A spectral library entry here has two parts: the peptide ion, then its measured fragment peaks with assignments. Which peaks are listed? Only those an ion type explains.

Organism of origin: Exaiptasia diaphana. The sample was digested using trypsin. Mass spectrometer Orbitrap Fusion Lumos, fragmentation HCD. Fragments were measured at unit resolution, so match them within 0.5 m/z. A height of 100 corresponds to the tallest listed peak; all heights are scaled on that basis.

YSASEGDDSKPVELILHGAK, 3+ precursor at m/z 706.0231
129.15 [55] (y1-H2O) | 136.10 [100] (Y immonium) | 147.13 [21] (y1) | 223.11 [44] (a2) | 233.10 [32] (b2-H2O) | 251.12 [22] (b2) | 275.26 [21] (y3) | 304.18 [18] (b3-H2O)
412.29 [23] (y4) | 525.34 [18] (y5) | 539.20 [20] (y10^2+) | 646.54 [14] (y12^2+) | 751.57 [21] (y7) | 790.10 [46] (y15^2+) | 854.66 [23] (y16^2+) | 880.49 [24] (y8)
897.98 [16] (y17^2+) | 933.80 [41] (y18^2+) | 977.40 [35] (y19^2+) | 1076.73 [81] (y10) | 1077.75 [53] (y10 iso1)
Match confidence: 99%

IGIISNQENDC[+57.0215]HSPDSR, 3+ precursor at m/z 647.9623
143.16 [19] (a2) | 171.11 [26] (b2) | 175.13 [24] (y1) | 199.22 [30] (b4^2+) | 244.19 [17] (y2-H2O) | 262.22 [87] (y2) | 284.26 [40] (b3) | 474.43 [64] (y4)
487.25 [13] (y8^2+ or y12^3+) | 544.38 [13] (y9^2+ or y5-NH3) | 561.25 [46] (y5) | 562.28 [21] (y5 iso1) | 608.96 [15] (y10^2+) | 698.45 [21] (y6) | 730.05 [21] (y12^2+) | 773.55 [100] (y13^2+)
830.10 [50] (y14^2+) | 858.43 [28] (y7) | 859.43 [13] (y7 iso1) | 973.49 [15] (y8) | 1087.47 [19] (y9) | 1216.48 [17] (y10)
Match confidence: 99%